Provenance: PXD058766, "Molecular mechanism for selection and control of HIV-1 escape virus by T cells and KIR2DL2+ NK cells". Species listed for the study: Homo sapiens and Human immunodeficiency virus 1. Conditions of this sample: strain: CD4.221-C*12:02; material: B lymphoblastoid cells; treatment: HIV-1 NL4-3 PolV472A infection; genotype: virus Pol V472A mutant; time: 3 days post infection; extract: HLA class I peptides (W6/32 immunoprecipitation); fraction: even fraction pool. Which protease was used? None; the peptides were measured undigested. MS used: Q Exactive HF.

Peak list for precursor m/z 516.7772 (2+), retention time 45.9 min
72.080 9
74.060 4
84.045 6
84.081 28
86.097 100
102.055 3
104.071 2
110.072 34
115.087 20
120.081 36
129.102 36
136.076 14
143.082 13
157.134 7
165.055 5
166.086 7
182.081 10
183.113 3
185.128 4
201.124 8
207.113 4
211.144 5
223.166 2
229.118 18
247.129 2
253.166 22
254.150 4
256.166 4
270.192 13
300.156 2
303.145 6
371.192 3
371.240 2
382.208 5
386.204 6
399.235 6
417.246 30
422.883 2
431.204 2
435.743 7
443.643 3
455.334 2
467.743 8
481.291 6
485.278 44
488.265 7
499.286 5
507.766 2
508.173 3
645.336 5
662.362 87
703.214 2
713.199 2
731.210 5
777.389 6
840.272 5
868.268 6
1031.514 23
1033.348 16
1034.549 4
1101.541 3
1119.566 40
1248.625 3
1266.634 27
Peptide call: AAIDPRVQY
Certainty: 0.95
Chemical formula: C46H73N13O14
Precursor mass error: -0.1 ppm
Matched intensity: 35%
Bond coverage: 4 of 8
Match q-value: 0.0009
Protein match: Terminal uridylyltransferase 4 (TUT4, Q5TAX3)
Residues: 1089-1097
Order not shown by the fragments: P5-Q8
Peak annotations: y1 (182.081) | y5 (662.362) | y6 (777.389) | b2 (143.082) | b3 (256.166) | b4 (371.192) | y5-NH3 (645.336) | a2 (115.087) | int AID (300.156) | int PRVQ (481.291) | imm V (72.080) | imm Q-NH3 (84.045) | imm L/I (86.097) | imm Y (136.076)